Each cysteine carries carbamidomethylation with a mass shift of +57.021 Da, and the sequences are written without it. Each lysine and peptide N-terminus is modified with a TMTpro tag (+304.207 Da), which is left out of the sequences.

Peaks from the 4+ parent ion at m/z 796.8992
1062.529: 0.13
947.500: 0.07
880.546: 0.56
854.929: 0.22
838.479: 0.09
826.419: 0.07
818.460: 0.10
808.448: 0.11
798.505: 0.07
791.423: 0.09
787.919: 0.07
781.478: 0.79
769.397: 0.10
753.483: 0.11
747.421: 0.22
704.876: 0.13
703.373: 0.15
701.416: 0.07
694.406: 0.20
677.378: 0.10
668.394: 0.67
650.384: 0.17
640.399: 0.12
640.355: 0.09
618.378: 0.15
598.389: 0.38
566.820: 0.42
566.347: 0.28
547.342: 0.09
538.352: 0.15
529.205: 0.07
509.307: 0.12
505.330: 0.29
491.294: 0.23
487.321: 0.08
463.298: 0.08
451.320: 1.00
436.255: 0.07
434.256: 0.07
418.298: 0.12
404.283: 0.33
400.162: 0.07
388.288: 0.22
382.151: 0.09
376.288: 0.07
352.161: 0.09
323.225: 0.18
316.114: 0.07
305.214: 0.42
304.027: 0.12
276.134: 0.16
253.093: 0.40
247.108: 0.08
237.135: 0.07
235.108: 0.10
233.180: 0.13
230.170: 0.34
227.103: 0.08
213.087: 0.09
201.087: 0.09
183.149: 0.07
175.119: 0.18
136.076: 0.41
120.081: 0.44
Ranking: {"VTYLVHDFEEGGGVAMGM(ox)YNQDK": 0.50, "VTYLVHDFEEGGGVAM(ox)GMYNQDK": 0.40}
Same sequence; the site is what is uncertain.
Interpreted peaks, taking the likeliest candidate:
m/z 451.320: y1
m/z 566.347: y2
m/z 694.406: y3
m/z 808.448: y4
m/z 404.283: b1
m/z 505.330: b2
m/z 668.394: b3
m/z 781.478: b4
m/z 880.546: b5
m/z 509.307: b6 2+
m/z 566.820: b7 2+
m/z 640.355: b8 2+
m/z 704.876: b9 2+
m/z 769.397: b10 2+
m/z 826.419: b12 2+
m/z 854.929: b13 2+
m/z 677.378: y3-NH3
m/z 791.423: y4-NH3
m/z 487.321: b2-H2O
m/z 650.384: b3-H2O
m/z 376.288: a1
m/z 640.399: a3
m/z 753.483: a4
m/z 237.135: internal-VH
m/z 253.093: internal-HD
m/z 316.114: internal-EEG
m/z 352.161: internal-VHD
m/z 400.162: internal-HDF
m/z 529.205: internal-HDFE
m/z 120.081: F immonium
m/z 136.076: Y immonium
m/z 305.214: intact tag

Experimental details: The sample derives from Rattus norvegicus. Male Wistar rats were fed the direct thyroid toxicant propylthiouracil or the indirect toxicant phenytoin at two doses for 2 or 4 weeks, or 4 weeks plus 2 weeks recovery, with vehicle-diet controls, to study thyroid toxicity by multi-omics. Liver and thyroid proteomes were measured in TMTpro 16-plex mixes, each combining treatment groups, controls and a pooled reference. The runs here are the two fractions of one liver TMT mix. Conditions of this sample: strain: Wistar (RjHan:WI), male; material: liver; fraction: 2. Proteins were digested with trypsin. Note that the data were acquired on Q Exactive HF with HCD fragmentation.